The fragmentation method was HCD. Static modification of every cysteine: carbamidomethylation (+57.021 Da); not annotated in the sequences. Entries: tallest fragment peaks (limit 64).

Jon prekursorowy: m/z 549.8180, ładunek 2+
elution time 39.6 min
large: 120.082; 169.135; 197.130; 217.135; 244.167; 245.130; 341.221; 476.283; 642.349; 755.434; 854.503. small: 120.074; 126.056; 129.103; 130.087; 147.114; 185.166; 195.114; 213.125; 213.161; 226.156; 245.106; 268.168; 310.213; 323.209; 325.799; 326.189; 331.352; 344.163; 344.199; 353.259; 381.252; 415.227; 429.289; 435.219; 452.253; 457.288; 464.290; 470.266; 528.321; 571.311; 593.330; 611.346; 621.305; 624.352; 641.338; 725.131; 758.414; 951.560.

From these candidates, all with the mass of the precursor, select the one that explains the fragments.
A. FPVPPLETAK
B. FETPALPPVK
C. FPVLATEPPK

Option: C; peptide: FPVLATEPPK. Matched b and y fragment ions: 7 for A, 3 for B and 15 for C.

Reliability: 0.99
Ion assignments: 341.221 -> y3 | 755.434 -> y7 | 169.135 -> int. PV-CO | 854.503 -> y8 | 642.349 -> y6 | 120.082 -> imm F | 245.130 -> b2 | 244.167 -> y2 | 197.130 -> int. PV | 476.283 -> y9++ | 217.135 -> a2 | 344.199 -> b3 | 310.213 -> int. PVL | 951.560 -> y9 | 571.311 -> y5 | 323.209 -> y3-H2O | 611.346 -> int. PVLATE | 147.114 -> y1 | 452.253 -> y4-H2O | 226.156 -> y2-H2O | 129.103 -> y1-H2O | 429.289 -> a4 | 185.166 -> int. VL-CO | 758.414 -> b7 | 381.252 -> int. PVLA | 470.266 -> y4 | 457.288 -> b4 | 130.087 -> y1-NH3 | 528.321 -> b5 | 326.189 -> b3-H2O | 195.114 -> int. PP | 213.161 -> int. VL